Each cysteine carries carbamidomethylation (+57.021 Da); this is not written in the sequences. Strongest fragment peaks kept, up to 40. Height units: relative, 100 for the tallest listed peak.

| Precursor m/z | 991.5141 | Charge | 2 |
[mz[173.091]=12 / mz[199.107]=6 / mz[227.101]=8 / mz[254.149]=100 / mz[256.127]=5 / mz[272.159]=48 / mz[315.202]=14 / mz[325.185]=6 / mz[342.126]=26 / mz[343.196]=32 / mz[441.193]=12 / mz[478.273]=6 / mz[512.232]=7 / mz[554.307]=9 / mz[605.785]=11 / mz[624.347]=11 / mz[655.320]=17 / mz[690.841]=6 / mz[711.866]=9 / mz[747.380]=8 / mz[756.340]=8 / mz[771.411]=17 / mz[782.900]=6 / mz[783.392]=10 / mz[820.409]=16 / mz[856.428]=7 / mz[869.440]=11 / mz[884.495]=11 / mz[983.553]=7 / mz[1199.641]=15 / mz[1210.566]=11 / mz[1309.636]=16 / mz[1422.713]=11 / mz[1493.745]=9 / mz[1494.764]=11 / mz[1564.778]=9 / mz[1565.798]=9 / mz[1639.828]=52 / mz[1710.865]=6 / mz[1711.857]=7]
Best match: ATVAPEDVSEVIFGHVLAAG - 90%
Modified residues: none
Chemical formula: C89H140N22O29
Explained intensity: 66%
Cleavages seen: 7 of 19
From protein: Acetyl-CoA acetyltransferase, cytosolic (ACAT2, Q9BWD1)
Residues the ladder does not order: A1-T2, P5-V8, S9-V11, G14-G20
Fragment ions:
[mz[173.091]=12 [b(2)] / mz[199.107]=6 [int PE-CO] / mz[227.101]=8 [int PE] / mz[254.149]=100 [b(3)-H2O] / mz[256.127]=5 [none] / mz[272.159]=48 [b(3)] / mz[315.202]=14 [a(4)] / mz[325.185]=6 [b(4)-H2O] / mz[342.126]=26 [int PED] / mz[343.196]=32 [b(4)] / mz[441.193]=12 [none] / mz[478.273]=6 [none] / mz[512.232]=7 [none] / mz[554.307]=9 [none] / mz[605.785]=11 [none] / mz[624.347]=11 [y(7)] / mz[655.320]=17 [none] / mz[690.841]=6 [none] / mz[711.866]=9 [none] / mz[747.380]=8 [none] / mz[756.340]=8 [none] / mz[771.411]=17 [y(8)] / mz[782.900]=6 [none] / mz[783.392]=10 [b(8)] / mz[820.409]=16 [y(16)^2] / mz[856.428]=7 [none] / mz[869.440]=11 [none] / mz[884.495]=11 [y(9)] / mz[983.553]=7 [none] / mz[1199.641]=15 [y(12)] / mz[1210.566]=11 [none] / mz[1309.636]=16 [none] / mz[1422.713]=11 [none] / mz[1493.745]=9 [none] / mz[1494.764]=11 [none] / mz[1564.778]=9 [none] / mz[1565.798]=9 [none] / mz[1639.828]=52 [y(16)] / mz[1710.865]=6 [y(17)] / mz[1711.857]=7 [y(17)+i]]

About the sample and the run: The sample analysed here came from Homo sapiens. Sample details: material: cultured cells; health: ovarian cancer; strain: KOC-7C; method: spike-in SILAC, Q Exactive. Fragmentation method: HCD.